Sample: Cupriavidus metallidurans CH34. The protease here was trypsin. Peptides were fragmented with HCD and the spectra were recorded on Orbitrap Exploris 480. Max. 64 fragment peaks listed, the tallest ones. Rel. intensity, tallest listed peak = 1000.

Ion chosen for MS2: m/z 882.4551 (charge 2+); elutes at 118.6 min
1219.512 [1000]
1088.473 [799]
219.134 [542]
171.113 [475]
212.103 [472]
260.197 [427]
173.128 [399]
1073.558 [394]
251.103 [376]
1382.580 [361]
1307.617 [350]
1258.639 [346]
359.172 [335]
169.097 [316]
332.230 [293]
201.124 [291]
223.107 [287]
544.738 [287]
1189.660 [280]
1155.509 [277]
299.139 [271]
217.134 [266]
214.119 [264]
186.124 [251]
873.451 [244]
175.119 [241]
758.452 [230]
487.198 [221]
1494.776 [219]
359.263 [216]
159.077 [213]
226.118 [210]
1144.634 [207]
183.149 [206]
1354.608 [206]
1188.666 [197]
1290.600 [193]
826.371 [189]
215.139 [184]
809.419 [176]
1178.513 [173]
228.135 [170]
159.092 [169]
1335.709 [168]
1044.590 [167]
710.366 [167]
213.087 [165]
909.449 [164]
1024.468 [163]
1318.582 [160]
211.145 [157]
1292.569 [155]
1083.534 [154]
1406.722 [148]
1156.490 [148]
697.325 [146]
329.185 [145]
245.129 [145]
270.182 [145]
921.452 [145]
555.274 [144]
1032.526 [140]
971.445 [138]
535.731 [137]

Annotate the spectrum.
m/z 217.134: a2
m/z 245.129: b2
m/z 260.197: y2
m/z 359.172: b3
m/z 359.263: y3
m/z 758.452: y7
m/z 873.451: y8
m/z 1144.634: y11
m/z 1178.513: b11
m/z 1258.639: y12
m/z 1292.569: b12

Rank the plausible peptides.
1. FPNFNASLDGDNLVLK (confident, 99%)
Likely co-fragmented peptide: M(ox)TTHPIEFDMYYSL, 2+, precursor 882.39. Ions: y2 219.134, b4 487.198, b9 1088.473, b10 1219.512, b11 1382.580